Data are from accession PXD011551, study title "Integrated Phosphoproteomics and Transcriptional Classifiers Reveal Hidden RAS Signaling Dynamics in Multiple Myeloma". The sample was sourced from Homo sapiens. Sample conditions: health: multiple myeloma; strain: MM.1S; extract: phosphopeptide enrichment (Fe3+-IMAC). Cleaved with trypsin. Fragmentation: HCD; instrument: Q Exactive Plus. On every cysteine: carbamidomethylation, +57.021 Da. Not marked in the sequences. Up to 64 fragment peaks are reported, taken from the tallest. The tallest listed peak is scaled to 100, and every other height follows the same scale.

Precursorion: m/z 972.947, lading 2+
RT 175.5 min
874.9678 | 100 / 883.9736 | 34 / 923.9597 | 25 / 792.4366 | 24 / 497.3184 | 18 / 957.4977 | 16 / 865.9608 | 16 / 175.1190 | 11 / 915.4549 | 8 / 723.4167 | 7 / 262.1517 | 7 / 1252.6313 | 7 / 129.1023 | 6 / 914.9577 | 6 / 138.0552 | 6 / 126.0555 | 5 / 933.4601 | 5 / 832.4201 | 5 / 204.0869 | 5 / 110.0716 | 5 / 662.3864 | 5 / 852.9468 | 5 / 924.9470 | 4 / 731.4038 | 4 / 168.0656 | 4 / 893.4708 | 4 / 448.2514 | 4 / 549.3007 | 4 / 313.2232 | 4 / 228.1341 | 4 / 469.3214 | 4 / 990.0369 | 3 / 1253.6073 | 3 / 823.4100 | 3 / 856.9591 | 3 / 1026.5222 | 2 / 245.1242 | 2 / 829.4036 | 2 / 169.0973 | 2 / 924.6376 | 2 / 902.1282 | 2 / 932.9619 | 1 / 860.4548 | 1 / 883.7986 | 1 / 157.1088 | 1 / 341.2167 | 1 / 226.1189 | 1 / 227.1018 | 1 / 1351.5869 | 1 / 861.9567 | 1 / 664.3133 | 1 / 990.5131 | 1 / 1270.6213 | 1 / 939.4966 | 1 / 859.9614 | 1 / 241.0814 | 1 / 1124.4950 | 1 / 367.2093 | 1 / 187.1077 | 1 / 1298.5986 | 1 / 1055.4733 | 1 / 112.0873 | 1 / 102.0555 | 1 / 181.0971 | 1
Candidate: LGGLRPES(ph)PES(ph)LTSVSR
Posterior probability: 0.99
Modifications: phosphorylation on S8 and phosphorylation on S11
Monoisotopic mass: 1943.8755 Da
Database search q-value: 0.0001
Neutral mass: 1943.879 Da
Order not shown by the fragments: L1-G3, P6-E7, P9-S11, S14-V15
Fragment ions: 102.0555 [E immonium]; 112.0873 [R-NH3 immonium]; 157.1088 [y1-H2O]; 175.1190 [y1]; 228.1341 [b3]; 245.1242 [y2-NH3]; 262.1517 [y2]; 313.2232 [a4]; 341.2167 [b4]; 448.2514 [y4]; 469.3214 [a5]; 497.3184 [b5]; 549.3007 [y5]; 662.3864 [y6]; 723.4167 [b7]; 731.4038 [y7-H3PO4]; 792.4366 [b8-H3PO4]; 860.4548 [y8-H3PO4]; 923.9597 [precursor-H3PO4^2+]; 957.4977 [y9-H3PO4]; 1055.4733 [y9]; 1124.4950 [y10-H3PO4]; 1298.5986 [b12-H3PO4]